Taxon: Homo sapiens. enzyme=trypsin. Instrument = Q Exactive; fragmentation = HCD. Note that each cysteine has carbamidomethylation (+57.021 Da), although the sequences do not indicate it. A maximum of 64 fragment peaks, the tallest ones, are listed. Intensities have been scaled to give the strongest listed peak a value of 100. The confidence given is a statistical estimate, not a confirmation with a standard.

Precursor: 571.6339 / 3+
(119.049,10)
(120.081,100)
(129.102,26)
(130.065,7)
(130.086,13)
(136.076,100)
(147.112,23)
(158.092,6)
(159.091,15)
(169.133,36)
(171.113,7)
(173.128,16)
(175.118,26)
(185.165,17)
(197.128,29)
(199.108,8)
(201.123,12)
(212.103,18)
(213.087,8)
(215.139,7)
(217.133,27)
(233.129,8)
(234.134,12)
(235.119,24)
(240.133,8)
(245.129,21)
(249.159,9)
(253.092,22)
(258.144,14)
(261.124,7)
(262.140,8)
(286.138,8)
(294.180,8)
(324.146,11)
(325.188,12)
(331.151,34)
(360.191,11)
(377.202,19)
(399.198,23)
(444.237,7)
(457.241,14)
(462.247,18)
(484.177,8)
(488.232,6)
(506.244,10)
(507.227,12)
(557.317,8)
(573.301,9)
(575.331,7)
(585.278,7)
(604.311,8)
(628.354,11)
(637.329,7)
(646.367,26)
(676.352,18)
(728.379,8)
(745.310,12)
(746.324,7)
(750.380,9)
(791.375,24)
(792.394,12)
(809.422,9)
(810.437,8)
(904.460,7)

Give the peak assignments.
147.112 y1+ +K | 377.202 y3+ +TE | 506.244 y4+ +E | 676.352 y6+ +GL | 791.375 y7+ +D | 904.460 y8+ +I | 235.119 b2+ +HP | 462.247 b4+ +NI | 575.331 b5+ +L | 646.367 b6+ +A | 809.422 b7+ +Y | 129.102 y1-H2O+ | 130.086 y1-NH3+ | 258.144 y2-H2O+ | 488.232 y4-H2O+ | 331.151 b3-H2O+ | 444.237 b4-H2O+ | 557.317 b5-H2O+ | 628.354 b6-H2O+ | 792.394 b7-NH3+ | 286.138 int. IDG | 325.188 int. PNI | 136.076 immonium Y

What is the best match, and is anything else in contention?
HPNILAYIDGLETEK, 0.99

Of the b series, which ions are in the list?
b2, b4, b5, b6 and b7.